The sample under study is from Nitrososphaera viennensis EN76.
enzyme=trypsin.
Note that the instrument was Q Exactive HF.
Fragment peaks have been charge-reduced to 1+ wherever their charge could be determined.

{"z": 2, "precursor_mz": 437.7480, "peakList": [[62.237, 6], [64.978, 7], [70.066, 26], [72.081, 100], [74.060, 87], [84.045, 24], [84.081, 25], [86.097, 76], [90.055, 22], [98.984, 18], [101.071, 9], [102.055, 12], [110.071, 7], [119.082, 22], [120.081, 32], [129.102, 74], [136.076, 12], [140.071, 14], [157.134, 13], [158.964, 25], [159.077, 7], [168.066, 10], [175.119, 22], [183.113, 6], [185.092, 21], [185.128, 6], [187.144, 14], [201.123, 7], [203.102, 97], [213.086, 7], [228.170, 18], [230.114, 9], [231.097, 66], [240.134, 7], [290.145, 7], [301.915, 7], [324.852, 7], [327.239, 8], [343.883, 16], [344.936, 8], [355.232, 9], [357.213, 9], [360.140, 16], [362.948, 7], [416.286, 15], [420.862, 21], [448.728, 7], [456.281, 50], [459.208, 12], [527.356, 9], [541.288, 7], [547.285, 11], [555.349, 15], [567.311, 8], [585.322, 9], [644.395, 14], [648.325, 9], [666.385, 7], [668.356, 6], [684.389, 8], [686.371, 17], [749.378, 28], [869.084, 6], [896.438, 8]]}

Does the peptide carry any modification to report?
No modifications to list.

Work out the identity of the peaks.
72.081: Imm-V
74.060: a1+
84.045: Imm-E-H2O
84.081: Imm-K-NH3
90.055: y1+
102.055: Imm-E
203.102: a2+
213.086: b2-H2O+
231.097: b2+
327.239: internal-VKV
357.213: internal-EVK
360.140: b3+
416.286: y4+
456.281: internal-EVKV
459.208: b4+
644.395: y6+
668.356: b6-H2O+
686.371: b6+

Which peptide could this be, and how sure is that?
TEEVKVVA
Probability correct: 0.98

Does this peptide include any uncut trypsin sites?
The number of missed sites is 1: after K5.

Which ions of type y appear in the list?
y1, y4 and y6.